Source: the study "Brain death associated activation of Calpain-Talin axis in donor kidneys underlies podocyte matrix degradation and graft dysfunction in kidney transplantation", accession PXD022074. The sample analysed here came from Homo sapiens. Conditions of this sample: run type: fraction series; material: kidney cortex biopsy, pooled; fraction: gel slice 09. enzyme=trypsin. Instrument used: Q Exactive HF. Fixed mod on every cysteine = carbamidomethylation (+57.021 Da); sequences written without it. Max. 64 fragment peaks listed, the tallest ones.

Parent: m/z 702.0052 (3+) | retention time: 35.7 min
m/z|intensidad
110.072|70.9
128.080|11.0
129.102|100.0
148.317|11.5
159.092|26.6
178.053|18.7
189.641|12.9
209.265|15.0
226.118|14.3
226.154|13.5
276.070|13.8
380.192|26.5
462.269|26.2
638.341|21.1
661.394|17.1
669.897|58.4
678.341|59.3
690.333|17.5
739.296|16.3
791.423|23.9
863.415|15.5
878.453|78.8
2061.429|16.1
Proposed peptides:
  ELHTCDINDKSITDSTVR | good, 90%
Formula: C85H142N26O34S | Calculated monoisotopic mass: 2102.9902 Da | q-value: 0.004 | From protein: DBH-like monooxygenase protein 1 (MOXD1, Q6UVY6) | Order not shown by the fragments: E1-H3, T4-K10, T13-D14, S15-R18
Fragment annotation: 110.072: Imm-H, 380.192: b3, 462.269: y4, 678.341: y6, 791.423: y7, 878.453: y8